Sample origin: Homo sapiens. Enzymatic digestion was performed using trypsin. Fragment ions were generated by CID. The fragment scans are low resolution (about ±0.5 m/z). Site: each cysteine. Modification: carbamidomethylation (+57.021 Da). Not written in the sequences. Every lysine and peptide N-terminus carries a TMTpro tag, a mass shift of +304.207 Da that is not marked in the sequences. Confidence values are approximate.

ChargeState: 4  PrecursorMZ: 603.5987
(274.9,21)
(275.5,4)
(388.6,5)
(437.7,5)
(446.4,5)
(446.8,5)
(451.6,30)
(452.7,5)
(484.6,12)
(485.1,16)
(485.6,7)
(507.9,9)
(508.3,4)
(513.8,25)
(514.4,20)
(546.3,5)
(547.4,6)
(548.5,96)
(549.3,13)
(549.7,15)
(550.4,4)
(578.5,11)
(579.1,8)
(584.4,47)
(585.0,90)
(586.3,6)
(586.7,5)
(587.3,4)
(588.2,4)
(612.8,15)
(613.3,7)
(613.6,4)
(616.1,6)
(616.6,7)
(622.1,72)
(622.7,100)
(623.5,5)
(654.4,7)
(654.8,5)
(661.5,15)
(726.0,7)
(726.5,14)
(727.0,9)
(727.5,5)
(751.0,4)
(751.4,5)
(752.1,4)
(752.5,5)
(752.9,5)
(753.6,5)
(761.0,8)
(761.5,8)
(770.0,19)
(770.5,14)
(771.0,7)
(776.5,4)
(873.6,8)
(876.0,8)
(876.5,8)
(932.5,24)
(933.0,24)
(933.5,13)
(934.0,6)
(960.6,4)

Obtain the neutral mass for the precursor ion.
The neutral mass is 2410.366 Da, from (m/z − 1.00728) × 4.

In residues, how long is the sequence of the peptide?
Length: 13 residues.

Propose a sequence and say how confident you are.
{"FLSHKDDSPDLPK": "99%"}

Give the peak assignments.
y2^2+ at 274.9, y1 at 451.6, y1 13C at 452.7, b7^3+ at 485.1, b8^3+ at 513.8, b2-H2O at 547.4, y2 at 548.5, b10^3+ at 584.4, b11^3+ at 622.1, y3 at 661.5, b7^2+ at 726.5, b8-H2O^2+ at 761.0, b8^2+ at 770.0, y4 at 776.5, y5 at 873.6, b10^2+ at 876.0, b11^2+ at 932.5, y6 at 960.6